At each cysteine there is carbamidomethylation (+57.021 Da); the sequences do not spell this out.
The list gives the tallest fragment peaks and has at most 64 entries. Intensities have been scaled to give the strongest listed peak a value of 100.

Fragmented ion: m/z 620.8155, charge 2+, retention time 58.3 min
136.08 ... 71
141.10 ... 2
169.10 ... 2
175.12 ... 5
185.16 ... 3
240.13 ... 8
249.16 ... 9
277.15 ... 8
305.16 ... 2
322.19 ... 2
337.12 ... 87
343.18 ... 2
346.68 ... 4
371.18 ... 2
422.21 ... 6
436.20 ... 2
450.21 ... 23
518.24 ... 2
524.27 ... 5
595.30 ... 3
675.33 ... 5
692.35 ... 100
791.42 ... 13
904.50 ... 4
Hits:
1) [+42.0106]-MYLVPAAMFR: confident
PTMs: acetylation on the N-terminus; Formula: C58H89N13O13S2; Explained intensity: 99%; Cleavages seen: 7 of 9; Observed mass: 1239.616 Da; Residues whose order the peaks leave open: M1-Y2, A7-M8
Peak labels: imm Y = 136.08; internal-PA-CO = 141.10; internal-PA = 169.10; y1 = 175.12; internal-PAA = 240.13; internal-YL-CO = 249.16; internal-YL = 277.15; y2-NH3 = 305.16; y2 = 322.19; b2 = 337.12; y6 2+ = 346.68; internal-PAAM = 371.18; a3 = 422.21; y3-NH3 = 436.20; b3 = 450.21; internal-PAAMF = 518.24; y4 = 524.27; y5 = 595.30; y6-NH3 = 675.33; y6 = 692.35; y7 = 791.42; y8 = 904.50

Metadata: The sample comes from Homo sapiens. Fragmentation used: HCD.